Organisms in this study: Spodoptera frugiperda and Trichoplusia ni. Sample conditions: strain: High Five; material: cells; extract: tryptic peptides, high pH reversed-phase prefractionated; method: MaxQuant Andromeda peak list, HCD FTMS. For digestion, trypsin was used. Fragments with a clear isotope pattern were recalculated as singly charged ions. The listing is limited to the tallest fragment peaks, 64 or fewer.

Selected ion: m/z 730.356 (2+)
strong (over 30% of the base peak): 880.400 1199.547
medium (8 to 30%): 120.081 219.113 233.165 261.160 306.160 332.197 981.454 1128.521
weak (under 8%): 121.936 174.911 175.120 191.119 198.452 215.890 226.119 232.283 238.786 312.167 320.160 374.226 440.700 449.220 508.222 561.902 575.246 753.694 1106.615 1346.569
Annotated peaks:
m/z 175.12: y1 +R
m/z 306.16: y2 +M
m/z 508.22: y4 +SD
m/z 880.40: y7 +PQF
m/z 440.70: y7^2
m/z 981.45: y8 +T
m/z 1128.52: y9 +F
m/z 1199.55: y10 +A
m/z 261.16: b2 +IF
m/z 332.20: b3 +A
m/z 233.17: a2
m/z 191.12: FA-CO internal
m/z 219.11: FA internal
m/z 226.12: PQ internal
m/z 320.16: AFT internal
m/z 575.25: PQFSD internal
m/z 120.08: imm. F
Rank 1: IFAFTPQFSDMR
Match probability: 99%
Formula: C68H98N16O18S
Calculated monoisotopic mass: 1458.6966 Da
Explained intensity: 92%
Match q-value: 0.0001
Source protein: Phosphorylase b kinase regulatory subunit (LOC113507984, A0A7E5X2P8)
Residues: 517-528